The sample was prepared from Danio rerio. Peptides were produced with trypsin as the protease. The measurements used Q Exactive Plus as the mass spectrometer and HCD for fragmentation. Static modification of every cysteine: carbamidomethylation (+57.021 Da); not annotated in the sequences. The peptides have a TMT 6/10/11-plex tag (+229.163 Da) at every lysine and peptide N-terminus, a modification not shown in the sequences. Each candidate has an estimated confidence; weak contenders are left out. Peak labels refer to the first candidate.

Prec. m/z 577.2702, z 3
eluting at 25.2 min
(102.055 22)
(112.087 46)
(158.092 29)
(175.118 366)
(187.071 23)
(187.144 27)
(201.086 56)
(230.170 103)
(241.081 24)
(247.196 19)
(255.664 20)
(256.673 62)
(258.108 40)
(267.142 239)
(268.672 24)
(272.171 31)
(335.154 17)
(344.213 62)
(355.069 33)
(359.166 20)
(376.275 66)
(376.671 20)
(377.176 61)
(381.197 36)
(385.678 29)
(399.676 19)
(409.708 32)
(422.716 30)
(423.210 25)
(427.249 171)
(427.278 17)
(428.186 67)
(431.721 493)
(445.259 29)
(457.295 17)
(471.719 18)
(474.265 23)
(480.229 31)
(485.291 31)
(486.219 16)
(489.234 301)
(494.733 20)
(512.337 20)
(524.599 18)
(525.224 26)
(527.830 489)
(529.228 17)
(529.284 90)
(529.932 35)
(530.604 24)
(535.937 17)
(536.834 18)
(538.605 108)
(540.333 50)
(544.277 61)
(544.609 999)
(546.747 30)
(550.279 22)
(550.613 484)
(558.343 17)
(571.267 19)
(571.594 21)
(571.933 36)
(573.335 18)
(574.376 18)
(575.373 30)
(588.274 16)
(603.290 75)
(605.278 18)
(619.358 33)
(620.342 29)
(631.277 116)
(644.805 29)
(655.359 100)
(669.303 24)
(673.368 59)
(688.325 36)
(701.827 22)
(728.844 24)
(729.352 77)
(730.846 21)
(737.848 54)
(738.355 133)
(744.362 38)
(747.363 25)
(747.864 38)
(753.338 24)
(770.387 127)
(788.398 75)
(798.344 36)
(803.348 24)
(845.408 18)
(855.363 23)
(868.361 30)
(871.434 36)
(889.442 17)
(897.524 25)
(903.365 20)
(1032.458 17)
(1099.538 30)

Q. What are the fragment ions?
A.
112.087  immonium R-NH3
158.092  y1-NH3
175.118  y1
230.170  tag ion
267.142  y4^2
344.213  b1
359.166  y3-H2O
377.176  y3
381.197  y6^2
422.716  y7-H2O^2
423.210  y7-NH3^2
427.249  b2-H3PO4
431.721  y7^2
480.229  y8-H2O^2
489.234  y8^2
525.224  b2
540.333  b3-H3PO4
544.609  prec-H3PO4^3
546.747  y9^2
571.267  prec-H2O^3
571.594  prec-NH3^3
571.933  prec-NH3^3 M+1
603.290  y10^2
631.277  y5-NH3
644.805  y11-H3PO4^2
655.359  b4-H3PO4
729.352  b11-H3PO4^2
744.362  y6-NH3
753.338  b4
770.387  b5-H3PO4
845.408  y7-NH3
868.361  b5
871.434  b6-H3PO4
1099.538  b8-H3PO4

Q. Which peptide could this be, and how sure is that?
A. NT(ph)LDDTLDRSDR
Probability: 0.99
Not ruled out: nothing close

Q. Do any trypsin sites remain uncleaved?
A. Missed cleavage count: 1; located after R9.

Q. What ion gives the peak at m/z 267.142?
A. m/z 267.142 represents y4^2, namely the last 4 residues (RSDR), charge 2+.

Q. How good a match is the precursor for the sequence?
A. The error is +0.3 ppm, given a calculated m/z of 577.2700.